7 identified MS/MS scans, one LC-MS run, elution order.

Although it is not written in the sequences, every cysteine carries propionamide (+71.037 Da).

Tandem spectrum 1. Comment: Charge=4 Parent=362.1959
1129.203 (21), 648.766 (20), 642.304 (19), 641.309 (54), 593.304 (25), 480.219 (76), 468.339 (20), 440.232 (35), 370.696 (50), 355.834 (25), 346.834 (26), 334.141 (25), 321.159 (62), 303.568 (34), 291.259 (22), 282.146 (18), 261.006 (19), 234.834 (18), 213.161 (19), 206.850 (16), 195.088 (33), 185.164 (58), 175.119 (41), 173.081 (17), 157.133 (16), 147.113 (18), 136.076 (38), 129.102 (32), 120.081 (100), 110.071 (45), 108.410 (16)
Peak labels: 175.119 [y1 +R], 440.232 [y4 +HGA], 641.309 [y6 +SN], 321.159 [y6++], 370.696 [y7++ +V], 195.088 [b2 +HG], 480.219 [b5 +LDG], 593.304 [b6 +I], 185.164 [internal LV-CO], 213.161 [internal LV], 110.071 [imm. H]
First choice: HGLDGILVSNHGAR
Certainty: 99%
Intensity explained: 49%; Protein: (S)-2-hydroxy-acid oxidase (HAO1, E1BC79); Species: Bos taurus; Observed mass: 1444.754 Da; Order not fixed by the main ion series: H1-G2, L3-G5, S9-N10, H11-A13

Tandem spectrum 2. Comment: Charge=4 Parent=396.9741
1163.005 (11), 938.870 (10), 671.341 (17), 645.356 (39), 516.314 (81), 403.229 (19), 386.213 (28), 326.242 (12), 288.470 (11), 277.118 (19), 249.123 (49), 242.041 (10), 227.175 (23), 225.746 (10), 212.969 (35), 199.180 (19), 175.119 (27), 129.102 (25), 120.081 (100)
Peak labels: 175.119 [y1 +R], 386.213 [y3 +PN], 671.341 [y6 +PTS], 227.175 [b2 +LI], 326.242 [b3 +V], 199.180 [a2], 249.123 [internal EF-CO], 277.118 [internal EF], 120.081 [imm. F]
First choice: LIVPSEFKPTSPNR
Certainty: 90%
Intensity explained: 54%; Protein: Electrogenic sodium bicarbonate cotransporter 1 (SLC4A4, Q9GL77); Species: Bos taurus; Observed mass: 1583.867 Da; Order not fixed by the main ion series: P4-K8, P9-S11, P12-N13

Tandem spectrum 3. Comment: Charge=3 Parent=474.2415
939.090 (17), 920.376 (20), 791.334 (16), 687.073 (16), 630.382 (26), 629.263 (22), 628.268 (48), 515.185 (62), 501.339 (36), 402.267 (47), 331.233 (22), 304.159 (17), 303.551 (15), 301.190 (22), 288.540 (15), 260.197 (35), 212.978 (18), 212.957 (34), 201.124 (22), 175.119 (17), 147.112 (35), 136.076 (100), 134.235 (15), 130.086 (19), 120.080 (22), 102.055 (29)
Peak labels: 147.112 [y1 +K], 260.197 [y2 +L], 331.233 [y3 +A], 402.267 [y4 +A], 501.339 [y5 +V], 630.382 [y6 +E], 515.185 [b4], 628.268 [b5 +I], 791.334 [b6 +Y], 920.376 [b7 +E], 130.086 [y1-NH3], 102.055 [imm. E], 120.080 [imm. F], 136.076 [imm. Y]
First choice: DFHDIYEVAALK
Certainty: 99%
Intensity explained: 69%; Protein: Voltage-dependent calcium channel protein TPC1 (TPCN1, A0A3Q1M854); Species: Bos taurus; Observed mass: 1419.703 Da; Order not fixed by the main ion series: D1-D4

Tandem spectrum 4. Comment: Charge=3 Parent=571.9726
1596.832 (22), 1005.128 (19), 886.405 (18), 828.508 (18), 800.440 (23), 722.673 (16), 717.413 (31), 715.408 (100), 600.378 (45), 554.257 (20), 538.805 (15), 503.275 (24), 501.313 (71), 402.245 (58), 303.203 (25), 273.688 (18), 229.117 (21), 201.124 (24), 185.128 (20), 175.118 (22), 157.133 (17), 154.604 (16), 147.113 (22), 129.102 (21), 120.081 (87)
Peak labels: 175.118 [y1 +R], 402.245 [y3 +IN], 501.313 [y4 +V], 600.378 [y5 +V], 715.408 [y6 +D], 185.128 [b2 +LA], 886.405 [b9], 157.133 [a2], 201.124 [internal VE-CO], 229.117 [internal VE]
First choice: LAVEDGATEIDVVINR
Certainty: 90%
Intensity explained: 51%; Protein: Deoxyribose-phosphate aldolase (DERA, Q3T0V9); Species: Bos taurus; Observed mass: 1712.896 Da; Order not fixed by the main ion series: L1-A2, V3-E9, I14-N15

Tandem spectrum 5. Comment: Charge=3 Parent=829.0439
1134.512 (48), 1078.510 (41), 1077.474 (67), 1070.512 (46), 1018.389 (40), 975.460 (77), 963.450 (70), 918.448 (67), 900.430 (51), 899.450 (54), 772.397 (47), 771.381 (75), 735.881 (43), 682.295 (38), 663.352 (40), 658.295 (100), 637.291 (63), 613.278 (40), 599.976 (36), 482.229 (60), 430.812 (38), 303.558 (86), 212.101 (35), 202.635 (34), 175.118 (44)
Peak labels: 175.118 [y1 +R], 637.291 [y5], 963.450 [y8 +PTQ], 482.229 [y8++], 1077.474 [y10 +GG], 1134.512 [y11 +G], 682.295 [y14++ +GDG], 658.295 [b6], 771.381 [b7 +L], 918.448 [b8 +F], 975.460 [b9 +G], 899.450 [y8-CH4SO], 1070.512 [y11-CH4SO], 900.430 [b8-H2O], 212.101 [internal GGP]
First choice: TNHSAFLFGFGDGGGGPTQTM[+15.9949]VDR
Certainty: 90%
Intensity explained: 67%; Protein: alpha-mannosidase (MAN2C1, F1MWT0); Species: Bos taurus; Observed mass: 2484.110 Da; Order not fixed by the main ion series: T1-F6, G11-G13, P17-Q19, T20-D23

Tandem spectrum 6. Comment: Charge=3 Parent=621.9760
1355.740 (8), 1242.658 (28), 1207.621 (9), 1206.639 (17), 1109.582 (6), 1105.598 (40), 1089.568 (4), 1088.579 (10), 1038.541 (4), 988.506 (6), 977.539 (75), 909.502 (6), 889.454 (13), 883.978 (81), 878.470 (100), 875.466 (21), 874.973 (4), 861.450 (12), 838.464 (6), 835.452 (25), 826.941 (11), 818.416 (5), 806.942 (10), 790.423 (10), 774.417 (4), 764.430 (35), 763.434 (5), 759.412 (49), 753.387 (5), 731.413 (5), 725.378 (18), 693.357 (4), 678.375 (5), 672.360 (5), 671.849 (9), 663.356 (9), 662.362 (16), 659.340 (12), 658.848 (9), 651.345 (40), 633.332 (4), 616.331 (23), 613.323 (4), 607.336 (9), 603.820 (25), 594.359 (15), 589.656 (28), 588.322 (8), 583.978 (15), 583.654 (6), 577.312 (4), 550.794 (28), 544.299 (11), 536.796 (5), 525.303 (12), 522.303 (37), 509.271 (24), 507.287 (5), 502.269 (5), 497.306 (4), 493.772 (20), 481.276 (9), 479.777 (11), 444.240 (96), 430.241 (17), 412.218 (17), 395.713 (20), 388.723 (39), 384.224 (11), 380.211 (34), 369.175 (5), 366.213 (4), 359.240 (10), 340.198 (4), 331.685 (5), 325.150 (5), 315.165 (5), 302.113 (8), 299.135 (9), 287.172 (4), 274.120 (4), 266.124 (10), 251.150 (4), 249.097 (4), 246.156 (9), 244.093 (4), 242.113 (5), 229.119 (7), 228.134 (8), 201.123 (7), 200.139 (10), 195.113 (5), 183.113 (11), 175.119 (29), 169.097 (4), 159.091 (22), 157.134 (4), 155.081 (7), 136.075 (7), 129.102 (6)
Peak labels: 175.119 [y1 +R], 588.322 [y4 +NWI], 725.378 [y5 +H], 838.464 [y6 +I], 909.502 [y7 +A], 1038.541 [y8 +E], 1109.582 [y9 +A], 1206.639 [y10 +P], 603.820 [y10++], 818.416 [y13++ +WDQ], 229.119 [b2 +ID], 658.848 [y11-H2O++], 659.340 [y11-NH3++], 201.123 [a2], 159.091 [imm. W]
First choice: IDWDQPAEAIHNWIR
Certainty: 90%
Intensity explained: 12%; Protein: 10-formyltetrahydrofolate dehydrogenase (ALDH1L1, E1BMG9); Species: Bos taurus; Observed mass: 1862.906 Da; Order not fixed by the main ion series: I1-D2, W3-Q5, N12-I14

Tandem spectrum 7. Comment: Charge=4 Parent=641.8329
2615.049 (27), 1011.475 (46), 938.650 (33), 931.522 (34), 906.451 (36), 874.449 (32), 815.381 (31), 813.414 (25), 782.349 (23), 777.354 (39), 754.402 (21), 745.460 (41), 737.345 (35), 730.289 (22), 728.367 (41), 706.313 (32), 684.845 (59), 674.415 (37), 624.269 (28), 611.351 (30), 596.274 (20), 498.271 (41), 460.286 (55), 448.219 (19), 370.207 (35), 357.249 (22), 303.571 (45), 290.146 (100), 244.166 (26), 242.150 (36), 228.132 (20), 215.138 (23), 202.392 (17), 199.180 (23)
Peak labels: 290.146 [y2 +DR], 1011.475 [y8], 684.845 [y11++ +PLF], 728.367 [y12++ +S], 813.414 [y14++ +GL], 242.150 [b3 +AAV], 370.207 [b4 +Q], 498.271 [b5 +Q], 611.351 [b6 +L]
First choice: AAVQQLQAEGLSPLFHQLDIDDR
Certainty: 90%
Intensity explained: 36%; Protein: Carbonyl reductase [NADPH] 1 (CBR1, Q3SZD7); Species: Bos taurus; Observed mass: 2563.302 Da; Order not fixed by the main ion series: A1-V3, Q7-E9, G10-L11, P13-F15, H16-D21, D22-R23

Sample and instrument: The sample analysed here came from Bos taurus. Experimental condition: strain: German Holstein; material: kidney cortex and medulla; medium: total mixed ration, 15% crude protein. Protease for the digest: trypsin. What were the spectra measured on? Q Exactive HF.